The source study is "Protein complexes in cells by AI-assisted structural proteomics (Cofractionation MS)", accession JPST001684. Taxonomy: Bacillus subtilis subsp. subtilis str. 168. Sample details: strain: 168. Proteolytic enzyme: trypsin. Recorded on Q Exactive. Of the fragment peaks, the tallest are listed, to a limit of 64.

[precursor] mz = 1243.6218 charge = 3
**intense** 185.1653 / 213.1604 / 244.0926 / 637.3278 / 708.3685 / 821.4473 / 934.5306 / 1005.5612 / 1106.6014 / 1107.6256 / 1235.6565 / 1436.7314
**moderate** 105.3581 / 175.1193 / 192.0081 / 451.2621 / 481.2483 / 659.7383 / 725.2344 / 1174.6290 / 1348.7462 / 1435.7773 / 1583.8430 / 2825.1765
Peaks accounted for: y1 +R 175.1193; y3 +LY 451.2621; y5 +GE 637.3278; y6 +A 708.3685; y7 +I 821.4473; y8 +I 934.5306; y9 +A 1005.5612; y10 +T 1106.6014; y11 +E 1235.6565; y12 +I 1348.7462; y13 +S 1435.7773; b2 +IV 213.1604; a2 185.1653; internal NE 244.0926
ID: IVNEETNEELIRYDLAEDFSIETAIIAGELYR (probable)
Mods: none
Chemical formula: C165H258N40O58
Error: -0.9 ppm
Intensity explained: 80%
Bonds covered: 12 of 31
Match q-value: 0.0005
Protein: General stress protein 16U (yceD, P80875)
Residues: 132-163